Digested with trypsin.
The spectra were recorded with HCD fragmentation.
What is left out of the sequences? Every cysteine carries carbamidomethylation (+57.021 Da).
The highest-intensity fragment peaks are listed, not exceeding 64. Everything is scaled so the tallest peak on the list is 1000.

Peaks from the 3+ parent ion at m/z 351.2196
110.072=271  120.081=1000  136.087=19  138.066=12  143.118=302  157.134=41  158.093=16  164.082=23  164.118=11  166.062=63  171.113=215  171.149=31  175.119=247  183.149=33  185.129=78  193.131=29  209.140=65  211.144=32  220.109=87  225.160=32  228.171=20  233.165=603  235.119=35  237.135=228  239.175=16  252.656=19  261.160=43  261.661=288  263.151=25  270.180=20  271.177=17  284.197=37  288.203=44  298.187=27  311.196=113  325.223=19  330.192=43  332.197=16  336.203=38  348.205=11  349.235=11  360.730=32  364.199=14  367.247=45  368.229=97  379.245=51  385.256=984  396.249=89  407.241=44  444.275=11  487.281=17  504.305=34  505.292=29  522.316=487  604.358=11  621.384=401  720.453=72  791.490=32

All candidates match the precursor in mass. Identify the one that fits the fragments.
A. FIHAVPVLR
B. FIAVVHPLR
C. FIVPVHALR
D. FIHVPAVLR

B fits best.

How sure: almost certain, 99%
Annotation: y(1) at 175.119 | y(2) at 288.203 | y(3) at 385.256 | y(3) 2+ at 193.131 | y(4) at 522.316 | y(4) 2+ at 261.661 | y(5) at 621.384 | y(5) 2+ at 311.196 | y(6) at 720.453 | y(6) 2+ at 360.730 | y(7) at 791.490 | y(7) 2+ at 396.249 | b(2) at 261.160 | b(3) at 332.197 | y(1)-NH3 at 158.093 | y(2)-NH3 at 271.177 | y(3)-H2O at 367.247 | y(3)-NH3 at 368.229 | y(4)-H2O at 504.305 | y(4)-NH3 at 505.292 | y(5)-NH3 at 604.358 | y(8)-NH3 2+ at 444.275 | a(2) at 233.165 | internal AV-CO at 143.118 | internal IA-CO at 157.134 | internal AV at 171.113 | internal PL-CO at 183.149 | internal IA at 185.129 | internal VH-CO at 209.140 | internal PL at 211.144 | internal HP at 235.119 | internal VH at 237.135 | internal AVV at 270.180 | internal IAV at 284.197 | internal VVH at 336.203 | internal HPL at 348.205 | internal AVVH at 407.241 | Imm-H at 110.072 | Imm-F at 120.081